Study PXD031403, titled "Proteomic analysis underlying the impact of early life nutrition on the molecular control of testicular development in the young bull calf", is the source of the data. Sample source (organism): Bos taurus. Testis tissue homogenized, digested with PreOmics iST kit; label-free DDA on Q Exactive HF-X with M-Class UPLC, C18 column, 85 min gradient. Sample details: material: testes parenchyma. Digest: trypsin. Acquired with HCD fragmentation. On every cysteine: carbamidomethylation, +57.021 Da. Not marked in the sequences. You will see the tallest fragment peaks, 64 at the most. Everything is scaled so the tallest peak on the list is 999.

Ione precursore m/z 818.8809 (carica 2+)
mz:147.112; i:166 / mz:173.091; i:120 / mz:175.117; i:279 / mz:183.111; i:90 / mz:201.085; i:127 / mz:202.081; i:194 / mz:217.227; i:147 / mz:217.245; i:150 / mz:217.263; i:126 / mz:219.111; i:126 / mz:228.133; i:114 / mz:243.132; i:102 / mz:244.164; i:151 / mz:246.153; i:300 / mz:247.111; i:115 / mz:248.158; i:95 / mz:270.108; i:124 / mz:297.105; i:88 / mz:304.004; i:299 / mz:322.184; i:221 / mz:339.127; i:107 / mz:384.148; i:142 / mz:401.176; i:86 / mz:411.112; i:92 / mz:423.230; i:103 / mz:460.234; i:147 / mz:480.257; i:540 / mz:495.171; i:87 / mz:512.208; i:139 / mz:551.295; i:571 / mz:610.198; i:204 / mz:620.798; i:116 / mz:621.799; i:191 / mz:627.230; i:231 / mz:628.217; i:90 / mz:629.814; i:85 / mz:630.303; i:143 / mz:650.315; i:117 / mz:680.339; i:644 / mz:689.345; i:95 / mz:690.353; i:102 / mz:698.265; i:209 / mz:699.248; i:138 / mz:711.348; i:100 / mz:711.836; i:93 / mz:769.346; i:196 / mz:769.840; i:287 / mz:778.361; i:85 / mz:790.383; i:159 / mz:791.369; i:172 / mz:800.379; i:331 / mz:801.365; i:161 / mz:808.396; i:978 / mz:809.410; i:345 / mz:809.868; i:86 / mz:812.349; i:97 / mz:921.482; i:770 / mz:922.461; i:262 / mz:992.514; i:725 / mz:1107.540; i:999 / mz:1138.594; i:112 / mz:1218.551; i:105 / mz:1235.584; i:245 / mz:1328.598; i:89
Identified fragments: 1107.540: y10, 808.396: y7, 921.482: y8, 992.514: y9, 680.339: y6, 551.295: y5, 480.257: y4, 175.117: y1, 1235.584: y11, 627.230: b6-H2O, 322.184: y2, 698.265: b7-H2O, 202.081: int SN, 791.369: y7-NH3, 790.383: y7-H2O, 384.148: b4-H2O, 512.208: b5-H2O, 699.248: b7-NH3, 201.085: b2, 270.108: b3-H2O, 173.091: a2, 1218.551: y11-NH3, 423.230: y3, 812.349: b8-NH3, 628.217: b6-NH3, 401.176: int ASNQ, 809.868: precursor-H2O^2
Peptide call: EASNQDALQEAGTFR (prob. 99%)
Modified residues: none | Mass error: -1.0 ppm | Bond coverage: 12 of 14 | Protein: E3 ubiquitin-protein ligase RNF213 (LOC509283, A0A3Q1LV49) | Measured neutral mass: 1635.747 Da